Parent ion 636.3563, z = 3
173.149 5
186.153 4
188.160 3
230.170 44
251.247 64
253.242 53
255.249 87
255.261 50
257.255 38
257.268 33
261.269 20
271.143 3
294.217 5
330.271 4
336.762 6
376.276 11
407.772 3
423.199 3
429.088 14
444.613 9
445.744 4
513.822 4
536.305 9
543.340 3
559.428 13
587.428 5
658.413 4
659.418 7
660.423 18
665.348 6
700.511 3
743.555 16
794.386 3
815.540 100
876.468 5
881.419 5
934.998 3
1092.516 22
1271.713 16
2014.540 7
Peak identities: 376.276 is y1, 536.305 is y2, 665.348 is y3, 794.386 is y4, 881.419 is y5, 1092.516 is y7, 587.428 is b1, 294.217 is b1^2, 700.511 is b2, 815.540 is b3, 513.822 is b5^2, 559.428 is a1, 230.170 is cleaved tag
Possible identities:
1. [+229.1629]-K[+229.1629]LDPNSEEC[+57.0215]K[+229.1629] (very high, 99%)
Modified residues: a TMT 6/10/11-plex tag on the N-terminus, a TMT 6/10/11-plex tag on K1, carbamidomethylation on C9 and a TMT 6/10/11-plex tag on K10
Formula: C73[13C]12H142N17[15N]3O26S
Precursor mass error: +1.7 ppm
Matched intensity: 32%
Backbone bonds with an ion: 8 of 9
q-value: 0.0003
Precursor neutral mass: 1906.047 Da
Order taken from the database: P4-N5

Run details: Origin (species): Cyprinodon variegatus. Conditions of this sample: run type: fraction series; material: liver; sex: male; TMT mix: 5 ethinyl estradiol 100 ng/L pools and 5 solvent control (DMSO) pools; time: 7 days exposure. Cleaved with trypsin. The experiment used LTQ Orbitrap Elite as its mass spectrometer.